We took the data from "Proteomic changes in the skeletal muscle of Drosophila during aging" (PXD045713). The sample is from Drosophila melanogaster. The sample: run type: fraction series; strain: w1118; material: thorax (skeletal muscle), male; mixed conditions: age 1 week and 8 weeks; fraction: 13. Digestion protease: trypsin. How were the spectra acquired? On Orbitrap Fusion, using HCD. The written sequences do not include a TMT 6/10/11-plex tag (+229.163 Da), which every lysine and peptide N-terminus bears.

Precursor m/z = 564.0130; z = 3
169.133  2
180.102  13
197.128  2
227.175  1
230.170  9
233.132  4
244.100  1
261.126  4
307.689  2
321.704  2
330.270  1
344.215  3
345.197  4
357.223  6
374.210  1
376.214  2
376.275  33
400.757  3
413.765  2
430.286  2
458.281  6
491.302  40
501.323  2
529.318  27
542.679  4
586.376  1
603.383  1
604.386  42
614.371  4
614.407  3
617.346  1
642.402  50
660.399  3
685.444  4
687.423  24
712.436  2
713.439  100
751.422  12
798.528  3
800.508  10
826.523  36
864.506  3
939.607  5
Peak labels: 376.275 is y1 +K; 491.302 is y2 +D; 604.386 is y3 +L; 751.422 is y4 +M[Oxidation]; 376.214 is y4^2; 864.506 is y5 +L; 345.197 is b1 +D; 458.281 is b2 +L; 529.318 is b3 +A; 642.402 is b4 +L; 713.439 is b5 +A; 826.523 is b6 +I; 939.607 is b7 +L; 586.376 is y3-18; 687.423 is y4-64; 344.215 is y4-64^2; 800.508 is y5-64; 430.286 is a2; 501.323 is a3; 614.407 is a4; 685.444 is a5; 798.528 is a6; 542.679 is precursor-64^3; 227.175 is internal IL; 233.132 is internal LM[Oxidation]-28; 261.126 is internal LM[Oxidation]; 374.210 is internal ILM[Oxidation]; 230.170 is tag ion
Proposed peptide: DLALAILM[Oxidation]LDK (99%)
Modified residues: oxidation on M8
Formula: C71[13C]8H138N14[15N]2O21S
Precursor error: +1.1 ppm
Precursor neutral mass: 1689.017 Da